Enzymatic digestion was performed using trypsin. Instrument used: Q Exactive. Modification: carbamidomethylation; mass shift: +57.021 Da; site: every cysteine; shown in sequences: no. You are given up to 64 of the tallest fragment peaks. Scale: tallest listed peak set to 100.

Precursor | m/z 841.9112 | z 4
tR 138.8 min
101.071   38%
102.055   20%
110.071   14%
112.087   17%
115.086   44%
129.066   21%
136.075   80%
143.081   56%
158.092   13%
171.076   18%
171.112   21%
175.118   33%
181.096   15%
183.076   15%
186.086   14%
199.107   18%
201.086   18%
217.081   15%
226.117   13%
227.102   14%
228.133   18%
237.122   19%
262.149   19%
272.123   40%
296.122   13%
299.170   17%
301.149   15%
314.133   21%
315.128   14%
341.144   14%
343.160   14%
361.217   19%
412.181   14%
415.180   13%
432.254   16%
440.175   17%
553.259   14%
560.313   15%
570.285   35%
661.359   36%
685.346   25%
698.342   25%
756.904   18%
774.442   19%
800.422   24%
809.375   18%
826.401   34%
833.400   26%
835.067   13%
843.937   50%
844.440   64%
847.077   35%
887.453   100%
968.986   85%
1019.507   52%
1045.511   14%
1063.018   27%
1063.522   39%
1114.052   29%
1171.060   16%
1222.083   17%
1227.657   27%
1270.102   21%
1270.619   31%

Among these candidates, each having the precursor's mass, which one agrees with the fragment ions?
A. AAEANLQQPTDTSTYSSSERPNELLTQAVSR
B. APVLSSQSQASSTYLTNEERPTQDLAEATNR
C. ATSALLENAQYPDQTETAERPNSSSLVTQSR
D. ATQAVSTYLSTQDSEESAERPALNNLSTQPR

Selected: A, AAEANLQQPTDTSTYSSSERPNELLTQAVSR. Matching b and y ions: 24 for A, 1 for B, 3 for C and 2 for D.

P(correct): 0.99
Labelled peaks:
| m/z | ion |
|---|---|
| 887.453 | y16++ |
| 968.986 | y17++ |
| 136.075 | immonium Y |
| 844.440 | y15++ M+1 |
| 143.081 | b2 |
| 1019.507 | y18++ |
| 843.937 | y15++ |
| 115.086 | a2 |
| 272.123 | b3 |
| 1063.522 | y19++ M+1 |
| 101.071 | immonium Q |
| 661.359 | y6 |
| 847.077 | y23+++ |
| 570.285 | b6 |
| 826.401 | b8 |
| 175.118 | y1 |
| 1063.018 | y19++ |
| 1227.657 | y11 |
| 698.342 | b7 |
| 800.422 | y14++ |
| 171.112 | internal-AV |
| 1270.102 | y23++ |
| 314.133 | internal-PTD |
| 102.055 | immonium E |
| 774.442 | y7 |
| 262.149 | y2 |
| 361.217 | y3 |
| 809.375 | b8-NH3 |
| 199.107 | internal-PT |
| 756.904 | y13++ |
| 201.086 | internal-AE |
| 228.133 | internal-NL |
| 440.175 | b5-NH3 |
| 112.087 | immonium R-NH3 |
| 299.170 | internal-ANL |
| 432.254 | y4 |
| 1171.060 | y21++ |
| 217.081 | internal-TD |
| 181.096 | internal-PT-H2O |
| 183.076 | internal-AE-H2O |
| 560.313 | y5 |
| 301.149 | internal-TQA |
| 343.160 | b4 |
| 553.259 | b6-NH3 |
| 341.144 | internal-PNE |
| 315.128 | internal-EAN |
| 186.086 | internal-AN |
| 226.117 | internal-QP |
| 296.122 | internal-PTD-H2O |
| 415.180 | internal-PTDT |
| 158.092 | y1-NH3 |